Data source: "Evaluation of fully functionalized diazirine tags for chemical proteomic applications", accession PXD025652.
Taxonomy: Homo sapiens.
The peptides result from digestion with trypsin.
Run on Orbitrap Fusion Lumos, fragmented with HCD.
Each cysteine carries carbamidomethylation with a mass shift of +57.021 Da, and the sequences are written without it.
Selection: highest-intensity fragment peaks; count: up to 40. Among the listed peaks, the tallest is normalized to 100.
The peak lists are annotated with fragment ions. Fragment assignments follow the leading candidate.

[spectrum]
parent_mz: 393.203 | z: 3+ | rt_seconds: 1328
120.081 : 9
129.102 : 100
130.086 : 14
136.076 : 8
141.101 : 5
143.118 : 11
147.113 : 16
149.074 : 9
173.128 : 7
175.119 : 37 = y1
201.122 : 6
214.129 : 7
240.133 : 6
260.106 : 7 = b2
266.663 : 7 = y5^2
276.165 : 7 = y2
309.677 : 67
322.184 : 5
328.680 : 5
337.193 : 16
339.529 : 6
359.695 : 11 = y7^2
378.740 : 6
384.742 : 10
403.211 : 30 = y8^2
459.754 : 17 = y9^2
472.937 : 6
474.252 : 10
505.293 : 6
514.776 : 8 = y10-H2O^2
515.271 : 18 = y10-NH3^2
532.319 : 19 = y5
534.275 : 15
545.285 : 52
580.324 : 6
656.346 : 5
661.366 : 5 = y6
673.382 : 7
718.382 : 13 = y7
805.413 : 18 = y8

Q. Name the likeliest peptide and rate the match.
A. MQLSGEGAKTR
ID confidence: secure, 99%
Runners-up: none

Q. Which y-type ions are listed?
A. y1, y2, y5, y6, y7, y8 and y9.

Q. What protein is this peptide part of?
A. Mitochondrial 2-oxoglutarate/malate carrier protein (SLC25A11, Q02978), residues 49 to 59.

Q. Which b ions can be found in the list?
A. b2.

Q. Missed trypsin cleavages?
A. Yes, 1; the enzyme did not cut after K9.